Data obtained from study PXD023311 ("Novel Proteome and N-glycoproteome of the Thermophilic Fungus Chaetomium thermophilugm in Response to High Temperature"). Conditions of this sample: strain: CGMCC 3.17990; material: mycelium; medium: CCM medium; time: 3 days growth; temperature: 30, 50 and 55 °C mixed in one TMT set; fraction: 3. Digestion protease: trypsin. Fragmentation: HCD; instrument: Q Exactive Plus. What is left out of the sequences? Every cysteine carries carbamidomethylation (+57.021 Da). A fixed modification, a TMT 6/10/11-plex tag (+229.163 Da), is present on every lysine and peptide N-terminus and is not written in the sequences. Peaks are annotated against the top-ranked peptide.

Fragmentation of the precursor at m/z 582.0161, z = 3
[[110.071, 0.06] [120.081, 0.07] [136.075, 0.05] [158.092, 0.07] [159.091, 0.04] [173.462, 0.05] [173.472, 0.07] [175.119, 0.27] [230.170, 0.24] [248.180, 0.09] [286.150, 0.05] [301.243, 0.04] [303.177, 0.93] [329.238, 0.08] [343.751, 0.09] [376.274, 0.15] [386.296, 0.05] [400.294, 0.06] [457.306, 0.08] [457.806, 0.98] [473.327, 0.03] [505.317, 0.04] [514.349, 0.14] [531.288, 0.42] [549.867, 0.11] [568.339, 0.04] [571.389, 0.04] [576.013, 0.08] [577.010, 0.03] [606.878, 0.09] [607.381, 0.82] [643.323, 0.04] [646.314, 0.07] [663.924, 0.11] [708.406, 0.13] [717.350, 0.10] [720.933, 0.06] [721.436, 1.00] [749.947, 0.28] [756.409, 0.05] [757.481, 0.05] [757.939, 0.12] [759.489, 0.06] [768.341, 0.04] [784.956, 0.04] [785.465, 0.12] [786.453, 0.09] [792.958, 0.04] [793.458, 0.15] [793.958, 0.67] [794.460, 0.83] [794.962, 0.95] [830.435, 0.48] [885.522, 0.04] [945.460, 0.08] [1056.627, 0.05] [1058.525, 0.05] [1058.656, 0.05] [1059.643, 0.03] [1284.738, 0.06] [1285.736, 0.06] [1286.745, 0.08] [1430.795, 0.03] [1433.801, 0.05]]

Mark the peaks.
175.119,y1
303.177,y3
531.288,y5
646.314,y6
717.350,y7
830.435,y8
945.460,y9
708.406,y11++
329.238,b1
343.751,b2++
400.294,b3++
457.806,b4++
514.349,b5++
549.867,b6++
607.381,b7++
663.924,b8++
721.436,b9++
749.947,b10++
785.465,b11++
158.092,y1-NH3
286.150,y3-NH3
301.243,a1
576.013,prec-H2O+++
230.170,cleaved tag

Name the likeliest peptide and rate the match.
VKLDLADLDGAR
Chance of being right: 0.99

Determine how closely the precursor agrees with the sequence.
Theoretical m/z 582.0172; mass error -1.8 ppm.

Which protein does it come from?
26S proteasome regulatory subunit rpn9-like protein (CTHT_0048730, G0SB34, Chaetomium thermophilum), residues 122 to 133.

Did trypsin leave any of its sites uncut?
The count is 1, after K2.